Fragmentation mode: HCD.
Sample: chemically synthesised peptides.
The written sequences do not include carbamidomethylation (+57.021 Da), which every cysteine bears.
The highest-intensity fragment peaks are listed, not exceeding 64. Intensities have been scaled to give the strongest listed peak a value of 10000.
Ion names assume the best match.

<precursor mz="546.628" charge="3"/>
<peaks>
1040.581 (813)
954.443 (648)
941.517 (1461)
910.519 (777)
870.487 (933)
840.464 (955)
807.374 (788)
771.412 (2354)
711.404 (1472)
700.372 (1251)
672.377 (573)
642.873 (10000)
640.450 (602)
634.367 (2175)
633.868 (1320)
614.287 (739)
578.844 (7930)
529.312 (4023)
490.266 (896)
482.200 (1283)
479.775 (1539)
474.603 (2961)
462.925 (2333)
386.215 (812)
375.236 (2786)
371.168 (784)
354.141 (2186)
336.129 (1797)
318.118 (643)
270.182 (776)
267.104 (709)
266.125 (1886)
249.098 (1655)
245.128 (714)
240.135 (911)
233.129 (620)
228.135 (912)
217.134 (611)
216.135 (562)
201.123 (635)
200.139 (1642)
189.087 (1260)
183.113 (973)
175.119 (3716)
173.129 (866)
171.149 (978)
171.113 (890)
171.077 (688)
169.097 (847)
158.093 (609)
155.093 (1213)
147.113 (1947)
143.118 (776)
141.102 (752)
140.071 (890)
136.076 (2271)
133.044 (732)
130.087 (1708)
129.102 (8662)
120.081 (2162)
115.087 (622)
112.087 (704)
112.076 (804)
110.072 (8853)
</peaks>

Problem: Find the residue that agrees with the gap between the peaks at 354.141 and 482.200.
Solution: The peaks are 128.059 apart, matching glutamine (Q) with residue mass 128.059.

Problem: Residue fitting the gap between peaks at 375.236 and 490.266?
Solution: The distance between the peaks is 115.030, which fits the residue mass of aspartate (D), 115.027.

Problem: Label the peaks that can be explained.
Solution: 110.07 imm(H), 112.09 imm(R-17), 143.12 internal-VA-28, 158.09 y1-17, 171.11 internal-VA, 173.13 internal-LS-28, 175.12 y1, 183.11 internal-LS-18, 189.09 a2, 200.14 internal-QV-28, 201.12 internal-LS, 228.14 internal-QV, 245.13 y2-17, 266.13 internal-HQ, 270.18 internal-VVA, 336.13 b3-18, 354.14 b3, 375.24 y3, 474.60 y13(3+), 479.78 y9(2+), 482.20 b4, 490.27 y4, 529.31 y10(2+), 578.84 y11(2+), 633.87 y12-18(2+), 642.87 y12(2+), 700.37 y6-17, 711.40 y13(2+), 771.41 y7-17, 870.49 y8-17, 941.52 y9-17, 1040.58 y10-17

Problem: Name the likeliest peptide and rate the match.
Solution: SEHQVVAVAARDLSR, probability 0.99